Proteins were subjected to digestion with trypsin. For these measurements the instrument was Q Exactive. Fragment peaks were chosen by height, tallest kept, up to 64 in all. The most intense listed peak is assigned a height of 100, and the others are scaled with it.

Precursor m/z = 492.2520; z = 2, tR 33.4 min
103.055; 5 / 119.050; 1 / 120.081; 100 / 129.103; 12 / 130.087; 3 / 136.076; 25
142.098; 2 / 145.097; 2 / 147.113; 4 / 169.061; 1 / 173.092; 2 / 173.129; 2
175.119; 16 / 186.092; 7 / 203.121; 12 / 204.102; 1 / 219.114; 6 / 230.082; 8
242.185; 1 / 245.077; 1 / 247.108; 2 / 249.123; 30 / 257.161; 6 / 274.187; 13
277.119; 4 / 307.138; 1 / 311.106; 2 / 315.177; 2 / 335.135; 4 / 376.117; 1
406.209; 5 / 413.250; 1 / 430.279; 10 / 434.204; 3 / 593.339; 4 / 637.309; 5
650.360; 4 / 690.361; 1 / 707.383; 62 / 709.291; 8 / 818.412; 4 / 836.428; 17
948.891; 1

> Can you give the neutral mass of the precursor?
Applying (m/z − 1.00728) × 2 yields 982.489 Da.

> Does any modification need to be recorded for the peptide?
No, nothing to report.

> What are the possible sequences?
FEGGYGVVR
Conf.: 99%
Other contenders: none in contention

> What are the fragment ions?
y1 (175.119), y2 (274.187), y4 (430.279), y5 (593.339), y6 (650.360), y7 (707.383), y8 (836.428), b2 (277.119), y2-17 (257.161), y4-17 (413.250), y7-17 (690.361), y8-18 (818.412), a2 (249.123), int. GGYG (335.135), imm. F (120.081), imm. Y (136.076)

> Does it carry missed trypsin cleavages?
No site was missed.

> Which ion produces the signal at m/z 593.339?
The annotation at m/z 593.339 is y5, which stands for the last 5 residues (YGVVR), charge 1+.